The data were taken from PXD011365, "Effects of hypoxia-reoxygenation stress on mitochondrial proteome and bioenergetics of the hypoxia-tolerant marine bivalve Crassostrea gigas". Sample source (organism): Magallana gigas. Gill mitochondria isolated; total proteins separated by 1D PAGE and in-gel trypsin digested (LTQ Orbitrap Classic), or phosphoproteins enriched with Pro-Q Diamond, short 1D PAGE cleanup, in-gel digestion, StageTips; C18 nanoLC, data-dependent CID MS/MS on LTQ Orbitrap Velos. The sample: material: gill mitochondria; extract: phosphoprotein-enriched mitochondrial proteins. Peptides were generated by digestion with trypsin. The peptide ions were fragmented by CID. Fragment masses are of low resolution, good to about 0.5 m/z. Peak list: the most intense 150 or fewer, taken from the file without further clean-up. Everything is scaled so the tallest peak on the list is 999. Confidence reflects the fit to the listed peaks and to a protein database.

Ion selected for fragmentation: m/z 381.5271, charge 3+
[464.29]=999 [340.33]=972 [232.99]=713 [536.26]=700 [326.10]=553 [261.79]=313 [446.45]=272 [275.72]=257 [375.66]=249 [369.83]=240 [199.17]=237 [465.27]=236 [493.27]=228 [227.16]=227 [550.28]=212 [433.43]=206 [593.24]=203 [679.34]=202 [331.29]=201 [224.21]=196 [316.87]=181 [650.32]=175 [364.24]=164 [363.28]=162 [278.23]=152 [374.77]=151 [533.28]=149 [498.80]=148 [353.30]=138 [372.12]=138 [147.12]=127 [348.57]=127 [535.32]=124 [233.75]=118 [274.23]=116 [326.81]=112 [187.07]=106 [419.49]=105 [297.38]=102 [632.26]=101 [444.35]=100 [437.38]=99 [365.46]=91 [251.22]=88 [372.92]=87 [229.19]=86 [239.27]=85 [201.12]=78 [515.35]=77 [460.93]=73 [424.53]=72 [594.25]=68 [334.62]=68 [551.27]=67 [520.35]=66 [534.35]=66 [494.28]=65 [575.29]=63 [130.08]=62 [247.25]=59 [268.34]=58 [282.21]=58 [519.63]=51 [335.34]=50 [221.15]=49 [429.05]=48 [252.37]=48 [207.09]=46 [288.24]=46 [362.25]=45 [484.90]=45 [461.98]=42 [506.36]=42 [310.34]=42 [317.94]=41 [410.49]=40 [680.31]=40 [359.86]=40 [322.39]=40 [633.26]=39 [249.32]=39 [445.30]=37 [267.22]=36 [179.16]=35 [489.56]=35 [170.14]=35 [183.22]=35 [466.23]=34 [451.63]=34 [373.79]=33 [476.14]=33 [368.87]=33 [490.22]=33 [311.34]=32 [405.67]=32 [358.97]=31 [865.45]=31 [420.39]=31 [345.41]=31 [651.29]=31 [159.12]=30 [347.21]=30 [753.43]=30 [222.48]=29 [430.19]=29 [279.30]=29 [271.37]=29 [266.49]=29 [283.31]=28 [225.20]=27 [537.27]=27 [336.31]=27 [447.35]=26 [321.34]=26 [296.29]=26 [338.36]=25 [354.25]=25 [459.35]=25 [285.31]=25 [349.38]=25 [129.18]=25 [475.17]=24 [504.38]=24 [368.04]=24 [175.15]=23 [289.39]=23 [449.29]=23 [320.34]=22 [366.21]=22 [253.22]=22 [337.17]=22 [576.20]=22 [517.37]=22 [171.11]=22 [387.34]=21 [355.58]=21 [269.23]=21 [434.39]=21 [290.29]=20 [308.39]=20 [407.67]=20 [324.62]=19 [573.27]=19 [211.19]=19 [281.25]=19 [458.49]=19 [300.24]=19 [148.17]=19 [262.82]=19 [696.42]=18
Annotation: y1 at 147.12, imm(W) at 159.12, y3++ or b2-H2O at 232.99, b2 at 251.22, b5++ at 275.72, y2 at 278.23, y4++ at 297.38, y5++ at 326.10, b6-H2O++ at 331.29, b6++ at 340.33, precursor-H2O+++ at 375.66, b7++ at 433.43, y3 at 464.29, y3 isotope at 465.27, b4 at 493.27, b4 isotope at 494.28, b8++ at 498.80, b5 at 550.28, b5 isotope at 551.27, y4 at 593.24, y4 isotope at 594.25, y5 at 650.32, y5 isotope at 651.29, b6 at 679.34, b6 isotope at 680.31, b7 at 865.45
Best match: IHELGEWMK, very strong, 99%
Modifications: none
Calculated mass: 1141.5590 Da
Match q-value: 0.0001
Observed mass: 1141.559 Da
Order taken from the database: I1-H2, E3-L4